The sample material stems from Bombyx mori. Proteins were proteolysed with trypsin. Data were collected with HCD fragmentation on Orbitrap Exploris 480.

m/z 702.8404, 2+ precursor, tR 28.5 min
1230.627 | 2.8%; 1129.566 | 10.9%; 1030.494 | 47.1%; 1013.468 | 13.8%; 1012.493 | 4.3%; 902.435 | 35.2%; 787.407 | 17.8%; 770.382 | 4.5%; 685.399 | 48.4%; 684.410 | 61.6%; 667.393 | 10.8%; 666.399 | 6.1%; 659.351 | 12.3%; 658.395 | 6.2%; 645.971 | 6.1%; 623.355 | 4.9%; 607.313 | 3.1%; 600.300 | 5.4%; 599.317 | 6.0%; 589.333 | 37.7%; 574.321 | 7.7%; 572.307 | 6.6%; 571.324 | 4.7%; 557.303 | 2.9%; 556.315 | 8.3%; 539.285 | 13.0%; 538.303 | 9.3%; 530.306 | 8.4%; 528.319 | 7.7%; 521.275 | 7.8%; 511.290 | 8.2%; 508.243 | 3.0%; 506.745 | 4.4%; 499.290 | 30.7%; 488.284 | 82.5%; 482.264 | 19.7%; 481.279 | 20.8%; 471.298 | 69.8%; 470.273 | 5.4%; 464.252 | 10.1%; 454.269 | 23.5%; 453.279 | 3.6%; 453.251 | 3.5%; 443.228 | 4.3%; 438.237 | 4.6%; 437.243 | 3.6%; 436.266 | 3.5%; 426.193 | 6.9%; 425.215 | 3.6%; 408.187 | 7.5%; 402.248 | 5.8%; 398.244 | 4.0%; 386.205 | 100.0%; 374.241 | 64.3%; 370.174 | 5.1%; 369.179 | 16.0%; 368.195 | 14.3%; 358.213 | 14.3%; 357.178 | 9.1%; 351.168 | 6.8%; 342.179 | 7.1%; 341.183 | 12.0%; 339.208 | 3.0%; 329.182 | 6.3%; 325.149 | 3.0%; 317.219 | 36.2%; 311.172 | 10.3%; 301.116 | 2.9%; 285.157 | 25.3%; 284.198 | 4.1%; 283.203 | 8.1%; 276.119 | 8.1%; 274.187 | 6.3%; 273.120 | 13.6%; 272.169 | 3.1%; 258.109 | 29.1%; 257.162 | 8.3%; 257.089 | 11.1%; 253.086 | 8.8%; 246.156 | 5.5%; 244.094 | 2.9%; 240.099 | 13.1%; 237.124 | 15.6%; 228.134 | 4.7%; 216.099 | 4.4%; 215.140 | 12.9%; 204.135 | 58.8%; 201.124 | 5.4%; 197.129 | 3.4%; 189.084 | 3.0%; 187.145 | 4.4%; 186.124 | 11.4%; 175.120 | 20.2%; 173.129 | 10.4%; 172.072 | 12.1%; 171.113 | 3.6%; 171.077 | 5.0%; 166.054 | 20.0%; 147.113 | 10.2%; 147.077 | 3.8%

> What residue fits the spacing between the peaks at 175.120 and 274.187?
A residue mass of 99.068, that of valine (V), matches the observed gap of 99.067.

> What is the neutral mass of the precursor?
The value is 1403.666 Da, the product of (m/z − 1.00728) and 2.

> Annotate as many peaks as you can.
175.120 y1 | 274.187 y2 | 402.248 y3 | 530.306 y4 | 659.351 y5 | 787.407 y6 | 902.435 y7 | 1030.494 y8 | 1129.566 y9 | 276.119 b3 | 257.162 y2-NH3 | 770.382 y6-NH3 | 1012.493 y8-H2O | 1013.468 y8-NH3 | 506.745 y8-H2O++ | 258.109 b3-H2O | 357.178 b4-H2O | 147.077 a2

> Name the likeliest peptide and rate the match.
SSTVQDQEQQVR, very strong, 99%